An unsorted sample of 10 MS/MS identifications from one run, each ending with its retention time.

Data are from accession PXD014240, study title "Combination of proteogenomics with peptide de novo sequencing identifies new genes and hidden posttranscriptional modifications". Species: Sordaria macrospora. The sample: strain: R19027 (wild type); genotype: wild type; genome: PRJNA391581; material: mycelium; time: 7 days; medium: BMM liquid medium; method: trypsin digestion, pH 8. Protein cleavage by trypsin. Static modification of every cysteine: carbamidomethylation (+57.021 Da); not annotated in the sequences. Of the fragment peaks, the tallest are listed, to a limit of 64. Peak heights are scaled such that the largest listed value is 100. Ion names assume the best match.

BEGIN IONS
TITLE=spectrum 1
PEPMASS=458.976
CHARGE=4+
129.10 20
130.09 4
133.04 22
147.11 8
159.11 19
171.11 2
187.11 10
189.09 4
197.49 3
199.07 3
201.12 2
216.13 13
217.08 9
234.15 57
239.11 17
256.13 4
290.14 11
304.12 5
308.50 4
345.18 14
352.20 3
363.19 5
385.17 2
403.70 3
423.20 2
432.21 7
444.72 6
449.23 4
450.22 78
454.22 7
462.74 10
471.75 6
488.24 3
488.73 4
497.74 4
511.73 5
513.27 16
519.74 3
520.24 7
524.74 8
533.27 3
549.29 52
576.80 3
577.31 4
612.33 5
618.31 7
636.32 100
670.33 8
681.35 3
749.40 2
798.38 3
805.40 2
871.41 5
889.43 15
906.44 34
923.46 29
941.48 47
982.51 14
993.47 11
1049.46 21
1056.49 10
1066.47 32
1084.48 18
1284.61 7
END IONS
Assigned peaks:
- y_1-H2O, 129.10
- y_1-NH3, 130.09
- C(cam) immonium, 133.04
- y_1, 147.11
- internal SV-CO, 159.11
- internal SV, 187.11
- internal SE-CO, 189.09
- internal SE-H2O, 199.07
- internal IS, 201.12
- y_2-H2O, 216.13
- internal SE, 217.08
- y_2, 234.15
- b_2, 239.11
- b_7 3+, 256.13
- internal SES, 304.12
- y_3-H2O, 345.18
- b_3, 352.20
- y_3, 363.19
- b_8-NH3 2+, 403.70
- y_4-H2O, 432.21
- y_4, 450.22
- b_9 2+, 462.74
- y_5, 549.29
- b_5-H2O, 577.31
- y_6-H2O, 618.31
- y_6, 636.32
- y_7, 749.40
- b_8-H2O, 805.40
- b_9-H2O, 906.44
- a_10, 1056.49
- b_10-H2O, 1066.47
- b_10, 1084.48
- b_12, 1284.61
Peptide call: HTLKDNGGTCISVSESK 99%
Elution time: 11.1 minutes

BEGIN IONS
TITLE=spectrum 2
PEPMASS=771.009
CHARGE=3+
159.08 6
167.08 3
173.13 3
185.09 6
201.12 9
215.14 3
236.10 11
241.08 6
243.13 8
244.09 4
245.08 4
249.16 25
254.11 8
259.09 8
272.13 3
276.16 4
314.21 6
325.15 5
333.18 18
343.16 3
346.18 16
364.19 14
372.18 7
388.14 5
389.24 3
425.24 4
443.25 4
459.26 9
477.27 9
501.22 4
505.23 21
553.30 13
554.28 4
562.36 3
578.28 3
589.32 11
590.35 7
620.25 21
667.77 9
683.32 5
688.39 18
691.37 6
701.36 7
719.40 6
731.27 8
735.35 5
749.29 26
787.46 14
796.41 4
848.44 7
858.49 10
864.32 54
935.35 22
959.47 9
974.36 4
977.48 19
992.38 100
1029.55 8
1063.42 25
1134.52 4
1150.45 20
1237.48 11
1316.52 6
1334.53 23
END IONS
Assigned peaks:
- internal SA, 159.08
- internal PS-H2O, 167.08
- internal SL-CO, 173.13
- internal PS, 185.09
- internal SL, 201.12
- internal LE-CO, 215.14
- internal EE-H2O, 241.08
- internal LE, 243.13
- internal GAD, 244.09
- internal DE, 245.08
- a_2, 249.16
- internal PSS-H2O, 254.11
- internal EE, 259.09
- internal PSS, 272.13
- y_2, 276.16
- internal SLL, 314.21
- y_3, 333.18
- internal PSSA, 343.16
- b_3-H2O, 346.18
- b_3, 364.19
- internal LEE, 372.18
- internal EEE, 388.14
- internal SLLE, 443.25
- b_4-H2O, 459.26
- b_4, 477.27
- internal LEEE, 501.22
- y_5, 505.23
- a_5, 562.36
- b_5, 590.35
- y_6, 620.25
- y_14 2+, 667.77
- b_6, 719.40
- y_7, 749.29
- b_7, 848.44
- y_8, 864.32
- y_9, 935.35
- b_8-H2O, 959.47
- y_10-H2O, 974.36
- b_8, 977.48
- y_10, 992.38
- y_11, 1063.42
- y_12, 1150.45
- y_13, 1237.48
- y_14-H2O, 1316.52
- y_14, 1334.53
Peptide call: IYSLLEEEPSSAGADEDGDGEK 99%
Elution time: 53.1 minutes

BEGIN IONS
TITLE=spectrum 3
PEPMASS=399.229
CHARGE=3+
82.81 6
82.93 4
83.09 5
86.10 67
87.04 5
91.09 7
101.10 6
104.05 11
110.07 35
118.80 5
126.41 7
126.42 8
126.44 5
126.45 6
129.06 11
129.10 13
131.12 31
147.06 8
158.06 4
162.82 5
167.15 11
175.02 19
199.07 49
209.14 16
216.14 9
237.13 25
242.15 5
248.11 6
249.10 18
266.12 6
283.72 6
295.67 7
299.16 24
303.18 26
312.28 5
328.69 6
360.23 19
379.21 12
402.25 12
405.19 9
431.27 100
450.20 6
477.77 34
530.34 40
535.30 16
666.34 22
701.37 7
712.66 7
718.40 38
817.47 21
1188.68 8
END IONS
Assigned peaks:
- L/I immonium, 86.10
- M immonium, 104.05
- H immonium, 110.07
- y_1-H2O, 129.10
- internal HV-CO, 209.14
- y_4 2+, 216.14
- internal HV, 237.13
- b_2, 242.15
- internal QH, 266.12
- y_3, 360.23
- b_3, 379.21
- y_4, 431.27
- y_9 2+, 477.77
- y_5, 530.34
- b_5, 535.30
- b_6, 666.34
- y_7-NH3, 701.37
- y_7, 718.40
- y_8, 817.47
Peptide call: LQHVGMVAGRK 99%
Elution time: 5.7 minutes

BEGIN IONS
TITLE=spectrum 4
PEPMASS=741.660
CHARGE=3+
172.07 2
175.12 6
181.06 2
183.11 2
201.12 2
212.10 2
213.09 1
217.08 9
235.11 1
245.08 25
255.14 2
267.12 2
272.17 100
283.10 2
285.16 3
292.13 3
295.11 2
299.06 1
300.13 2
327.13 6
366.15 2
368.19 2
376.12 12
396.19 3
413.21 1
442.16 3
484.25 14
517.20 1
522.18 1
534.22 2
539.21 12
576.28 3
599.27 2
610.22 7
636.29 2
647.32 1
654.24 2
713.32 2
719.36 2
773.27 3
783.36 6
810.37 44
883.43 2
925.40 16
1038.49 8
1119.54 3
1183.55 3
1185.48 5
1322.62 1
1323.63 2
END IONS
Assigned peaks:
- internal GN, 172.07
- y_1, 175.12
- internal PN, 212.10
- internal DP, 213.09
- a_2, 217.08
- internal YA, 235.11
- b_2, 245.08
- y_2-NH3, 255.14
- internal MY-CO, 267.12
- y_2, 272.17
- internal GNL, 285.16
- internal YQ, 292.13
- internal MY, 295.11
- internal QGN, 300.13
- internal DPN, 327.13
- internal MYA, 366.15
- b_3, 376.12
- internal QGNL, 413.21
- y_4, 484.25
- internal PNDPD, 539.21
- y_10 2+, 576.28
- y_5, 599.27
- b_5, 610.22
- y_6, 713.32
- b_6, 773.27
- y_7, 810.37
- y_8, 925.40
- y_9, 1038.49
- b_10, 1185.48
- y_12, 1322.62
- y_12 13C, 1323.63
Peptide call: DEMYAYQGNLLDPNDPDPR 99%
Elution time: 66.8 minutes

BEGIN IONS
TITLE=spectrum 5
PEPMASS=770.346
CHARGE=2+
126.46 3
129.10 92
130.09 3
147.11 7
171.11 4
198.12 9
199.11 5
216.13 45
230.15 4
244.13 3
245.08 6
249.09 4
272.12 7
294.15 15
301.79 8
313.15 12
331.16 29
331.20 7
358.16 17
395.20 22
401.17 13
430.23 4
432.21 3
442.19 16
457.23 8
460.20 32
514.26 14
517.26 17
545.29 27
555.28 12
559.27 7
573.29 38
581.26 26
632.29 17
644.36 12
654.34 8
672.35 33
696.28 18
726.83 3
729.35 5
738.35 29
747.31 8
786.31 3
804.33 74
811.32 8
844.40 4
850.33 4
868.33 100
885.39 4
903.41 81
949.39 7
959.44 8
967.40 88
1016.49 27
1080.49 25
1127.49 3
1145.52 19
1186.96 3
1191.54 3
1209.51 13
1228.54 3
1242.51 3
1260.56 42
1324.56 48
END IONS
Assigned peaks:
- y_1-H2O, 129.10
- y_1-NH3, 130.09
- y_1, 147.11
- b_2-H2O, 198.12
- b_2-NH3, 199.11
- b_2, 216.13
- y_2-CH4SO, 230.15
- internal KD, 244.13
- internal DE, 245.08
- internal TM(ox), 249.09
- internal VGD, 272.12
- y_2, 294.15
- b_3-H2O, 313.15
- b_3, 331.16
- y_3-CH4SO, 331.20
- internal DEI, 358.16
- y_3, 395.20
- b_4-H2O, 442.19
- internal DEIV, 457.23
- b_4, 460.20
- y_5-CH4SO, 517.26
- a_5, 545.29
- b_5-H2O, 555.28
- b_5, 573.29
- y_5, 581.26
- y_6-CH4SO, 632.29
- a_6, 644.36
- b_6-H2O, 654.34
- b_6, 672.35
- y_6, 696.28
- y_13 2+, 726.83
- parent-CH4SO 2+, 738.35
- y_7-CH4SO, 747.31
- y_8-CH4SO, 804.33
- y_7, 811.32
- b_8, 844.40
- y_8-H2O, 850.33
- y_8, 868.33
- y_9-CH4SO, 903.41
- y_9-H2O, 949.39
- b_9, 959.44
- y_9, 967.40
- y_10-CH4SO, 1016.49
- y_10, 1080.49
- b_11-H2O, 1127.49
- b_12-H2O, 1228.54
- y_12-CH4SO, 1260.56
- y_12, 1324.56
Peptide call: SKDEIVGDDGETM(ox)K 99%
Elution time: 7.5 minutes

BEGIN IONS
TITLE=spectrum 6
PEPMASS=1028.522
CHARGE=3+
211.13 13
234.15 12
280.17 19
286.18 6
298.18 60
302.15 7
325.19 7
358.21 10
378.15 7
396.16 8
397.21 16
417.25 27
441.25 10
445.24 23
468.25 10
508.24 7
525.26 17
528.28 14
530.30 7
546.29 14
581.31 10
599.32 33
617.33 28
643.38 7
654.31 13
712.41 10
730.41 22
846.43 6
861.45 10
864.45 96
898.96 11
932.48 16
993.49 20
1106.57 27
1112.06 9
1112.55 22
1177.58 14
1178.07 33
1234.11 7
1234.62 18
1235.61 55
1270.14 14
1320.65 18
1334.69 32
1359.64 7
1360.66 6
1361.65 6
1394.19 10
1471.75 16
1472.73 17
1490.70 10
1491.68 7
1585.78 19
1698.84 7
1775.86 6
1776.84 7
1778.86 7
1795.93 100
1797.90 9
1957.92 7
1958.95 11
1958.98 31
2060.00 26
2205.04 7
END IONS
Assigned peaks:
- y_2, 234.15
- b_3-H2O, 280.17
- internal TAI, 286.18
- b_3, 298.18
- internal PIN, 325.19
- internal PLF, 358.21
- internal MYT-H2O, 378.15
- internal MYT, 396.16
- y_3, 397.21
- a_4, 417.25
- b_4, 445.24
- internal PLEQ, 468.25
- y_4-NH3, 508.24
- y_4, 525.26
- b_5-H2O, 528.28
- internal PLFTA, 530.30
- b_5, 546.29
- b_6-H2O, 599.32
- b_6, 617.33
- internal PLFTAI, 643.38
- y_5, 654.31
- b_7-H2O, 712.41
- b_7, 730.41
- y_7-H2O, 846.43
- b_8, 861.45
- y_7, 864.45
- y_8, 993.49
- y_9, 1106.57
- y_18 2+, 1112.06
- y_18 2+ 13C, 1112.55
- y_19 2+, 1177.58
- y_20 2+, 1234.11
- y_10, 1235.61
- y_11, 1334.69
- y_12, 1471.75
- y_13, 1585.78
- y_15, 1795.93
- y_16, 1958.98
- y_17, 2060.00
Peptide call: SPLFTAIMYTYPINHVELEPLEQYSK 99%
Elution time: 95.1 minutes

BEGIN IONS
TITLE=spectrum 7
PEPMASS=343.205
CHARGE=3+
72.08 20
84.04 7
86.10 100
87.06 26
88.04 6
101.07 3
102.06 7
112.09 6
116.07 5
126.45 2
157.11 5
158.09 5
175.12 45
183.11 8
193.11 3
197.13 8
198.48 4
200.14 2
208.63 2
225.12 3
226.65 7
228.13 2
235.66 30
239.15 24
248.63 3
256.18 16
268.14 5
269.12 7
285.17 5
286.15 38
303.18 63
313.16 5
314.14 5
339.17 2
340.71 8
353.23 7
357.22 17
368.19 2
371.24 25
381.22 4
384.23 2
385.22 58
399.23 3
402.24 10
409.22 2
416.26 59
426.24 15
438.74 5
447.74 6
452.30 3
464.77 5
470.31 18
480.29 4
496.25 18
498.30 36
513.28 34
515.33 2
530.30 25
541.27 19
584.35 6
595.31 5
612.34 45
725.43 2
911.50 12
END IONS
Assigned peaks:
- V immonium, 72.08
- E-H2O immonium, 84.04
- L/I immonium, 86.10
- N immonium, 87.06
- Q immonium, 101.07
- E immonium, 102.06
- R-NH3 immonium, 112.09
- y_1-H2O, 157.11
- y_1-NH3, 158.09
- y_1, 175.12
- b_3 2+, 193.11
- internal IN-CO, 200.14
- y_3 2+, 208.63
- internal IN, 228.13
- b_2-NH3, 239.15
- b_2, 256.18
- y_2-H2O, 285.17
- y_2-NH3, 286.15
- y_2, 303.18
- a_3, 357.22
- b_3-NH3, 368.19
- b_3, 385.22
- y_3-NH3, 399.23
- y_3, 416.26
- y_7 2+, 464.77
- a_4, 470.31
- b_4-H2O, 480.29
- b_4, 498.30
- y_4-NH3, 513.28
- y_4, 530.30
- a_5, 584.35
- b_5-NH3, 595.31
- b_5, 612.34
- b_6, 725.43
- y_7-NH3, 911.50
Peptide call: VREINLQR 99%
Elution time: 10.6 minutes

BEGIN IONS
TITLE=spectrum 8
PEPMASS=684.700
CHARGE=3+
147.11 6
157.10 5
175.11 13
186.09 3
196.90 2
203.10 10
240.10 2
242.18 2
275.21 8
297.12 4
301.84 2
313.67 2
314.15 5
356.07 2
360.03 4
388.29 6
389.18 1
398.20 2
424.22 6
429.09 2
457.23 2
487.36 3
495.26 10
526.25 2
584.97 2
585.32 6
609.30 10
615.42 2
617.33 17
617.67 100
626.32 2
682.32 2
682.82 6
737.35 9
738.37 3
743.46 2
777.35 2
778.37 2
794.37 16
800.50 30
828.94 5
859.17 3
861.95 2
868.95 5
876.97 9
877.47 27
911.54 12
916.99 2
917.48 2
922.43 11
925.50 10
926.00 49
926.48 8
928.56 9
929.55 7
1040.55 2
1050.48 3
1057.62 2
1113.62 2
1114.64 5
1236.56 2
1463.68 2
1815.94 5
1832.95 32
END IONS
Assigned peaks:
- a_2, 175.11
- b_2, 203.10
- y_2, 275.21
- internal QAN, 314.15
- y_3, 388.29
- internal PPTQ, 424.22
- y_4, 487.36
- internal PPTQA, 495.26
- b_6-NH3, 609.30
- y_5, 615.42
- y_17 3+, 617.33
- b_6, 626.32
- b_8-NH3, 794.37
- y_7, 800.50
- y_16 2+, 876.97
- y_8-NH3, 911.54
- y_17-NH3 2+, 916.99
- b_9-NH3, 922.43
- y_17 2+, 925.50
- y_8, 928.56
- y_10, 1113.62
- y_17-NH3, 1832.95
Peptide call: TTPPTQANQGQQGQQVLKK 99%
Elution time: 13.0 minutes

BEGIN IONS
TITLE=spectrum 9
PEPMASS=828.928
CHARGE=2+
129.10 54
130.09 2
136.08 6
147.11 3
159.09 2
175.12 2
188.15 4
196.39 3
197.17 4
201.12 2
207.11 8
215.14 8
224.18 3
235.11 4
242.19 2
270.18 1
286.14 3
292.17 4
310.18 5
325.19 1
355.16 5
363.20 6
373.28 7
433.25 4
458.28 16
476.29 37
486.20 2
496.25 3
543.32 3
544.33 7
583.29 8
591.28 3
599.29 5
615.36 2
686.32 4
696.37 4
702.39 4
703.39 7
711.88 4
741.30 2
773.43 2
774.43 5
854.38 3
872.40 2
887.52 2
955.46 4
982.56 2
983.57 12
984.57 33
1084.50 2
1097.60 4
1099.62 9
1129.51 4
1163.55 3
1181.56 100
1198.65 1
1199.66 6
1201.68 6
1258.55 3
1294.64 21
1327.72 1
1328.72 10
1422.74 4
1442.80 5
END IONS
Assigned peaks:
- y_1-H2O, 129.10
- y_1-NH3, 130.09
- Y immonium, 136.08
- y_1, 147.11
- W immonium, 159.09
- internal LS, 201.12
- a_2, 207.11
- b_2, 235.11
- internal KL, 242.19
- y_2-H2O, 292.17
- y_2, 310.18
- internal PEQ, 355.16
- b_3, 363.20
- b_4-H2O, 458.28
- b_4, 476.29
- internal PEQM, 486.20
- y_3, 496.25
- y_4, 583.29
- y_9 2+, 591.28
- internal PEQML, 599.29
- internal PEQMLS, 686.32
- y_5, 696.37
- y_11 2+, 711.88
- y_7, 955.46
- y_8, 1084.50
- y_9-H2O, 1163.55
- y_9, 1181.56
- y_10, 1294.64
- y_11, 1422.74
Peptide call: AYKLPEQMLSWYK 99%
Elution time: 61.7 minutes

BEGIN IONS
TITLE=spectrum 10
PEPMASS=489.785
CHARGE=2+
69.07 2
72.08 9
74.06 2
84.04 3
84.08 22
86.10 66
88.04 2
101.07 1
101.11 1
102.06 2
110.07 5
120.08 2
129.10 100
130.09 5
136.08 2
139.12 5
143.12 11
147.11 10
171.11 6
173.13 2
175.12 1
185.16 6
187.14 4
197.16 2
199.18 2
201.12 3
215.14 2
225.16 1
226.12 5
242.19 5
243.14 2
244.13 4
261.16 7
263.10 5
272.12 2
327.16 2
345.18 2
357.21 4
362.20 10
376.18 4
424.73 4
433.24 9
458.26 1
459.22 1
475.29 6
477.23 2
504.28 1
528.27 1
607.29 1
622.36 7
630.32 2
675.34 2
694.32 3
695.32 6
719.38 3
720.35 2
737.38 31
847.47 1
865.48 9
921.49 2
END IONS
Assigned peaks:
- T immonium, 74.06
- K-NH3 immonium, 84.08
- L/I immonium, 86.10
- D immonium, 88.04
- K immonium, 101.11
- F immonium, 120.08
- y_1-H2O, 129.10
- y_1-NH3, 130.09
- y_1, 147.11
- internal LT-CO, 187.14
- internal LT, 215.14
- b_2-NH3, 225.16
- b_2, 242.19
- y_2-H2O, 243.14
- y_2-NH3, 244.13
- y_2, 261.16
- internal DF, 263.10
- y_3-NH3, 345.18
- b_3, 357.21
- y_3, 362.20
- internal DFL, 376.18
- y_7-NH3 2+, 424.73
- y_7 2+, 433.24
- y_4-NH3, 458.26
- y_4, 475.29
- internal DFLT, 477.23
- b_4, 504.28
- y_5, 622.36
- y_6-NH3, 720.35
- y_6, 737.38
- y_7-H2O, 847.47
- y_7, 865.48
Peptide call: IKDFLTNK 99%
Elution time: 19.0 minutes